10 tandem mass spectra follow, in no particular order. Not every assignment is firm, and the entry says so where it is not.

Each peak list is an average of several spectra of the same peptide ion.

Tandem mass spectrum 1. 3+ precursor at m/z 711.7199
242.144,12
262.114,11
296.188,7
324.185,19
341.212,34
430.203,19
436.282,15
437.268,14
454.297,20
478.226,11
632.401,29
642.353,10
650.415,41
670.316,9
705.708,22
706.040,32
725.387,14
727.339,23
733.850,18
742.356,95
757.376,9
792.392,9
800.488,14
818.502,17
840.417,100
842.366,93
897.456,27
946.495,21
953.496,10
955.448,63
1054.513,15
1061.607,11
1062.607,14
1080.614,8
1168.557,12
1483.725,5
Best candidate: QLVLPVPAFNVIN(deam)GGSHAGNK [99%]
Marked peaks: 242.144 is b_2; 262.114 is internal FN; 324.185 is b_3-NH3; 341.212 is b_3; 430.203 is internal PAFN; 436.282 is b_4-H2O; 437.268 is b_4-NH3; 454.297 is b_4; 478.226 is y_10^2; 632.401 is b_6-H2O; 642.353 is internal PAFNVI; 650.415 is b_6; 670.316 is y_7; 705.708 is prec-H2O^3; 706.040 is prec-NH3^3; 727.339 is y_8; 733.850 is y_15-NH3^2; 742.356 is y_15^2; 800.488 is b_8-H2O; 818.502 is b_8; 840.417 is y_17^2; 842.366 is y_9; 946.495 is y_19^2; 955.448 is y_10; 1054.513 is y_11; 1061.607 is b_10-H2O; 1062.607 is b_10-H2O M+1; 1168.557 is y_12; 1483.725 is y_15

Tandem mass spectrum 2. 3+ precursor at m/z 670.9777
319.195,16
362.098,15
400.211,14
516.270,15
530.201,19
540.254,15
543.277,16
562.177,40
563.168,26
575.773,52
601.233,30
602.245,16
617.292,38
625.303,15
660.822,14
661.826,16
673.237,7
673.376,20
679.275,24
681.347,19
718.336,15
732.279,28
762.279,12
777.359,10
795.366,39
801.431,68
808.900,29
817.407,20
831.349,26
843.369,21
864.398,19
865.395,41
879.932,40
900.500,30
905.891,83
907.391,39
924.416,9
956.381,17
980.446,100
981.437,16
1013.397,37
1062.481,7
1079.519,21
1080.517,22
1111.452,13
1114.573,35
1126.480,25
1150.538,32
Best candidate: SLMDDEAVAVGGAN(deam)HSHATK [90%]
Marked peaks: 319.195 is y_3; 362.098 is internal MDD; 540.254 is y_11^2; 543.277 is y_5; 575.773 is y_12^2; 625.303 is y_13^2; 660.822 is y_14^2; 673.237 is b_6-H2O; 762.279 is b_7; 777.359 is y_7-H2O; 795.366 is y_7; 831.349 is y_17-H2O^2; 905.891 is y_18^2; 980.446 is y_10; 981.437 is y_10 M+1; 1062.481 is y_11-NH3; 1079.519 is y_11; 1080.517 is y_11 M+1; 1150.538 is y_12

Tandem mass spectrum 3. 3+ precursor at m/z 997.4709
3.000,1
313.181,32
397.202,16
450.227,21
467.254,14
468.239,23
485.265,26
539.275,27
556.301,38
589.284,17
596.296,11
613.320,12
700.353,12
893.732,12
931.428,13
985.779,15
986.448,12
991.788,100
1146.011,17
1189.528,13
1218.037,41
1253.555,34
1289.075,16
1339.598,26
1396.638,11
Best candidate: QAITAAGSGC(cam)MAALDAEHYLQEIGAQEGK [90%]
Marked peaks: 313.181 is b_3; 397.202 is b_4-NH3; 467.254 is b_5-H2O; 468.239 is b_5-NH3; 485.265 is b_5; 539.275 is b_6-NH3; 556.301 is b_6; 589.284 is y_6; 596.296 is b_7-NH3; 613.320 is b_7; 700.353 is b_8; 991.788 is prec-NH3^3; 1146.011 is y_21^2; 1189.528 is y_22^2; 1218.037 is y_23^2; 1253.555 is y_24^2; 1289.075 is y_25^2; 1339.598 is y_26^2

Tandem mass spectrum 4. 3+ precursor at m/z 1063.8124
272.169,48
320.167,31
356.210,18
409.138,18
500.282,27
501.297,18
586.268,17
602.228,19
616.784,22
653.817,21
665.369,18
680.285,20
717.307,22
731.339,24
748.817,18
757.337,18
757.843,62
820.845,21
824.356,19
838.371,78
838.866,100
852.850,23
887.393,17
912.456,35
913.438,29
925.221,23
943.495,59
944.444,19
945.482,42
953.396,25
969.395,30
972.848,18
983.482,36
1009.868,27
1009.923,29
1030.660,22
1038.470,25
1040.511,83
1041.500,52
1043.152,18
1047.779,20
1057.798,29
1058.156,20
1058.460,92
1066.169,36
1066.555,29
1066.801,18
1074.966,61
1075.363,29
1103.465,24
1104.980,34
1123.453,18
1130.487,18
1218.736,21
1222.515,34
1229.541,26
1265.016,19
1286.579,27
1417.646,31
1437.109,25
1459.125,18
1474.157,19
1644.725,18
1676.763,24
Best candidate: RYPNAEIVWC(cam)QEEPMNMGAYSYIN(deam)PR [55%] or RYPNAEIVWC(cam)QEEPMN(deam)MGAYSYINPR [30%]
Marked peaks (top candidate): 272.169 is y_2; 320.167 is b_2; 500.282 is y_4; 731.339 is b_6; 748.817 is y_13-H2O^2; 757.843 is y_13^2; 838.371 is b_13^2; 838.866 is b_13^2 M+1; 913.438 is y_7; 943.495 is b_8; 1041.500 is y_9; 1057.798 is prec-H2O^3; 1058.156 is prec-NH3^3; 1074.966 is b_17^2; 1103.465 is b_18^2; 1130.487 is b_19-NH3^2; 1286.579 is y_11; 1417.646 is b_11

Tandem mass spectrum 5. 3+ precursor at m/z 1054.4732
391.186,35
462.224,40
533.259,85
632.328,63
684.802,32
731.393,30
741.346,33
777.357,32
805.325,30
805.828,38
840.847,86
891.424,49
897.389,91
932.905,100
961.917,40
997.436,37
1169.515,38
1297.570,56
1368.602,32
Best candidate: RGDWVYENN(deam)GGTC(cam)VAIAGADYC(cam)VVAADTR [75%] or RGDWVYEN(deam)NGGTC(cam)VAIAGADYC(cam)VVAADTR [15%]
Marked peaks (top candidate): 391.186 is y_3; 462.224 is y_4; 533.259 is y_5; 632.328 is y_6; 684.802 is y_13^2; 731.393 is y_7; 741.346 is y_14^2; 777.357 is b_6; 805.325 is b_14^2; 805.828 is b_14^2 M+1; 840.847 is b_15^2; 891.424 is y_8; 897.389 is b_16^2; 932.905 is b_17^2; 1169.515 is y_10; 1297.570 is y_12; 1368.602 is y_13

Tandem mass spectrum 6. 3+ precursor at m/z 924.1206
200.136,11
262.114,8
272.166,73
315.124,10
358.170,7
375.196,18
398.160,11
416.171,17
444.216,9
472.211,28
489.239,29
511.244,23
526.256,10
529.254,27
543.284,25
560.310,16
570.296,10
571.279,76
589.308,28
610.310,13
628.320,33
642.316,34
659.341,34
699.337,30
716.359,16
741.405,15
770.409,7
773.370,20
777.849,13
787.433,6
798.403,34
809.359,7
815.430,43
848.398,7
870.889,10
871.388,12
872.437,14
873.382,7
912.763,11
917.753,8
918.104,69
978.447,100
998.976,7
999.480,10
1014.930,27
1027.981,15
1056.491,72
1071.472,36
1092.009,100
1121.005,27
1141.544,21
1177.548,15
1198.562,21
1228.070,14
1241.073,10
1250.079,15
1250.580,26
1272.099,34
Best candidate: QVFNVAGVPIEWEEHYVGTEVDPR [99%]
Marked peaks: 200.136 is a_2; 262.114 is internal FN; 272.166 is y_2; 358.170 is b_3-NH3; 375.196 is b_3; 472.211 is b_4-NH3; 489.239 is b_4; 526.256 is internal PIEW; 570.296 is b_5-H2O; 571.279 is b_5-NH3; 642.316 is b_6-NH3; 659.341 is b_6; 699.337 is b_7-NH3; 716.359 is b_7; 773.370 is y_7; 787.433 is a_8; 798.403 is b_8-NH3; 815.430 is b_8; 848.398 is y_22^3; 872.437 is y_8; 873.382 is y_14^2; 918.104 is prec-H2O^3; 978.447 is y_16^2; 999.480 is b_17^2; 1027.981 is b_18^2; 1056.491 is y_18^2; 1092.009 is y_19^2; 1141.544 is y_20^2; 1198.562 is y_21^2; 1241.073 is b_22-H2O^2; 1250.079 is b_22^2; 1250.580 is b_22^2 M+1; 1272.099 is y_22^2

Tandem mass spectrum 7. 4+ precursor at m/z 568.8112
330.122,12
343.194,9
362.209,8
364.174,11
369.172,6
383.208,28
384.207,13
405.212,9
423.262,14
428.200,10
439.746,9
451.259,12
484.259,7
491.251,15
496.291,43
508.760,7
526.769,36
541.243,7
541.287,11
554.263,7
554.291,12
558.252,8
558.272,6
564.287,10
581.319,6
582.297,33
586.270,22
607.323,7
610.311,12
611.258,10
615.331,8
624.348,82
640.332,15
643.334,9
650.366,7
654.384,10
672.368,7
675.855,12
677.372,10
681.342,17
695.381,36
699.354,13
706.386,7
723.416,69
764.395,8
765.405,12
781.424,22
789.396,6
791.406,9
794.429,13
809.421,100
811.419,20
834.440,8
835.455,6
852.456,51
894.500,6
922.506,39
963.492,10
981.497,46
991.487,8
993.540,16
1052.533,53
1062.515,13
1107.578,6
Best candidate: SILHMLNLANLAEEVQIAHR [99%]
Marked peaks: 330.122 is internal AEE; 362.209 is y_6^2; 383.208 is y_3; 384.207 is y_3 M+1; 405.212 is b_7^2; 423.262 is a_4; 451.259 is b_4; 491.251 is y_8^2; 496.291 is y_4; 526.769 is y_9^2; 554.291 is b_10^2; 582.297 is b_5; 607.323 is y_5-NH3; 624.348 is y_5; 640.332 is y_11^2; 675.855 is y_12^2; 677.372 is b_6-H2O; 695.381 is b_6; 706.386 is y_6-NH3; 723.416 is y_6; 781.424 is a_7; 791.406 is b_7-H2O; 809.421 is b_7; 834.440 is y_7-H2O; 835.455 is y_7-H2O M+1; 852.456 is y_7; 894.500 is a_8; 922.506 is b_8; 963.492 is y_8-H2O; 981.497 is y_8; 993.540 is b_9; 1052.533 is y_9; 1107.578 is b_10

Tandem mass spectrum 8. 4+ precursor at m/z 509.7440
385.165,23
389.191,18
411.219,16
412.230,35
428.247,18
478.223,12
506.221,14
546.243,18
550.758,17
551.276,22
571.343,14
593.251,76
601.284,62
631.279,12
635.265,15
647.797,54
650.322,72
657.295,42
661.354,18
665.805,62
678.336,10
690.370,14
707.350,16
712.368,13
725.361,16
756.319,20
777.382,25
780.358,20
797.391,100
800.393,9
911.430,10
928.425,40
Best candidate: SYVQDIETATMFTHHQK [99%]
Marked peaks: 412.230 is y_3; 478.223 is b_4; 506.221 is internal YVQD; 550.758 is y_9^2; 593.251 is b_5; 601.284 is y_10^2; 650.322 is y_5; 657.295 is y_11-NH3^2; 665.805 is y_11^2; 780.358 is y_6-NH3; 797.391 is y_6; 911.430 is y_7-NH3; 928.425 is y_7

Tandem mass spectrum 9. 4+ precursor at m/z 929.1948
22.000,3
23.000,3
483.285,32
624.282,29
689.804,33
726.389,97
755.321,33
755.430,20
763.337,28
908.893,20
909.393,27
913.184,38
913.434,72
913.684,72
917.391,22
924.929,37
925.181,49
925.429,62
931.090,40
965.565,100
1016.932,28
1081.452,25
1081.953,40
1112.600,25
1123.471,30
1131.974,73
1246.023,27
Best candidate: RPEEIGAGDQGHMFGYATDETPELM(ox)PLSHVLATK [90%]
Marked peaks: 483.285 is y_9^2; 624.282 is b_12^2; 689.804 is b_13^2; 726.389 is y_13^2; 755.430 is y_7; 763.337 is b_14^2; 908.893 is b_17^2; 909.393 is b_17^2 M+1; 913.184 is prec-CH4SO^4; 913.434 is prec-CH4SO^4 M+1; 913.684 is prec-CH4SO^4 M+2; 924.929 is prec-NH3^4; 925.181 is prec-NH3^4 M+1; 925.429 is b_9; 965.565 is y_9; 1016.932 is b_19^2; 1081.452 is b_20^2; 1081.953 is b_20^2 M+1; 1112.600 is y_10; 1123.471 is b_21-NH3^2; 1131.974 is b_21^2

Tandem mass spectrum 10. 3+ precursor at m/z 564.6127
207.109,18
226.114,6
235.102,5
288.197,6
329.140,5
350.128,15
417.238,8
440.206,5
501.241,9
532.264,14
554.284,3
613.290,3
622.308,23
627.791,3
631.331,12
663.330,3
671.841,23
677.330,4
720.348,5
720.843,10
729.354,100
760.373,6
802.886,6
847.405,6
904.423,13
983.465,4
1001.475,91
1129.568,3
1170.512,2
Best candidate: SFDVNKPGSEVDEIR [99%]
Marked peaks: 207.109 is a_2; 235.102 is b_2; 288.197 is y_2; 329.140 is internal DVN; 350.128 is b_3; 417.238 is y_3; 501.241 is y_9^2; 532.264 is y_4; 622.308 is y_11^2; 631.331 is y_5; 663.330 is y_12-NH3^2; 671.841 is y_12^2; 720.348 is y_13-H2O^2; 720.843 is y_13-NH3^2; 729.354 is y_13^2; 760.373 is y_6; 802.886 is y_14^2; 847.405 is y_7; 904.423 is y_8; 983.465 is y_9-H2O; 1001.475 is y_9; 1129.568 is y_10

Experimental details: Species of origin: Zea mays. The peptide ions were fragmented by CID.